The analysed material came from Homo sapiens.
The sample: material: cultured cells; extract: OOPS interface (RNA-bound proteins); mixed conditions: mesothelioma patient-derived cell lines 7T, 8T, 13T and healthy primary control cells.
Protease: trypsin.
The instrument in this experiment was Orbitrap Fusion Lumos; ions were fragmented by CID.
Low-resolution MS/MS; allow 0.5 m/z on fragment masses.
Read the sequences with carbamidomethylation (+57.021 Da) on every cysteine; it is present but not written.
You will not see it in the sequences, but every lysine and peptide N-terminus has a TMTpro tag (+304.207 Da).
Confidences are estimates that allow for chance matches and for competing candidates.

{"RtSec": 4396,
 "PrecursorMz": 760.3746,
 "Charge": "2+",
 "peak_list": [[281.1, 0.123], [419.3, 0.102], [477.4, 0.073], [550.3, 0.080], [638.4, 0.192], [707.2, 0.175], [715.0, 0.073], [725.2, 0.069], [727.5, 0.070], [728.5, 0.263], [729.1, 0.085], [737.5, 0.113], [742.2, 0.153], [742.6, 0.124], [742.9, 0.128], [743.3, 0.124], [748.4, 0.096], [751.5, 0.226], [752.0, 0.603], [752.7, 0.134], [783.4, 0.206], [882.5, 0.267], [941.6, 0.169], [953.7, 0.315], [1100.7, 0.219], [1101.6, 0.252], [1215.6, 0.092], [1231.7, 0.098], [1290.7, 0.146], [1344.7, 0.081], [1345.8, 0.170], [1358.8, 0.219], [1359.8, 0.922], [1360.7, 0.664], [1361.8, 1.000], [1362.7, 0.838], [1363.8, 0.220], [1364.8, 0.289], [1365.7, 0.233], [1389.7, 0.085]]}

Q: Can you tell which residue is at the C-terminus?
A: Arginine (R)

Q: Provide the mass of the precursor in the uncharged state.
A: 1518.735 Da = 2 × (m/z − 1.00728).

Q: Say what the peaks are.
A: 638.4 -> y5, 737.5 -> y6, 941.6 -> y8, 1101.6 -> y9, 419.3 -> b1, 783.4 -> b4, 882.5 -> b5, 953.7 -> b6, 477.4 -> b6 2+, 1100.7 -> b7, 1231.7 -> b8, 1345.8 -> b9, 550.3 -> y4-NH3, 751.5 -> parent-H2O 2+

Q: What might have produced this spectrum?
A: NCGFVAFMNR
Est. probability: 0.99
Close rivals: none

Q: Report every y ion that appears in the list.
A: y5, y6, y8 and y9.

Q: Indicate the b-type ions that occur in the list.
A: b1, b4, b5, b6, b7, b8 and b9.